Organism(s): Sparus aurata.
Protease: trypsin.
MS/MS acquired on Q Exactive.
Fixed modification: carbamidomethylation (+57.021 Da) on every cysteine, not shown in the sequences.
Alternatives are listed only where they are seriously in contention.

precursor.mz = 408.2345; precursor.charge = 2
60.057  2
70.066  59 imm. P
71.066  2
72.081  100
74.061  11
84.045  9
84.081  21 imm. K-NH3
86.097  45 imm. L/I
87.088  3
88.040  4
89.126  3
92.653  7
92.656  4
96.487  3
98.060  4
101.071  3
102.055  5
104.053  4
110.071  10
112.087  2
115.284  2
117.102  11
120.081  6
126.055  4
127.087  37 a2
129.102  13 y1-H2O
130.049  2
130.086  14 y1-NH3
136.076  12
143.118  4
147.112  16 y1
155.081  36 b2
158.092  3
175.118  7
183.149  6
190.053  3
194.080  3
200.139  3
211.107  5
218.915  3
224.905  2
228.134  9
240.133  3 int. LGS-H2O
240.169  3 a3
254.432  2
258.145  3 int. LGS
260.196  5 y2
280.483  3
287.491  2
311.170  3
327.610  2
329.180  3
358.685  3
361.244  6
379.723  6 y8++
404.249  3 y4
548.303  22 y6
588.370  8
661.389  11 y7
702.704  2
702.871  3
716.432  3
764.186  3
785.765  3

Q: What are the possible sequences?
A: GPLGSSGIK
Reliability: 99%

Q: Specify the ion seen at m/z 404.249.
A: m/z 404.249 is due to y4, that is, the last 4 residues (SGIK), charge 1+.

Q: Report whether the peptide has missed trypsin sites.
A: Zero missed sites.

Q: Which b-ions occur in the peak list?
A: b2.

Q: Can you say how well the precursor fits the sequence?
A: Since the calculated m/z is 408.2347, the error works out to -0.5 ppm.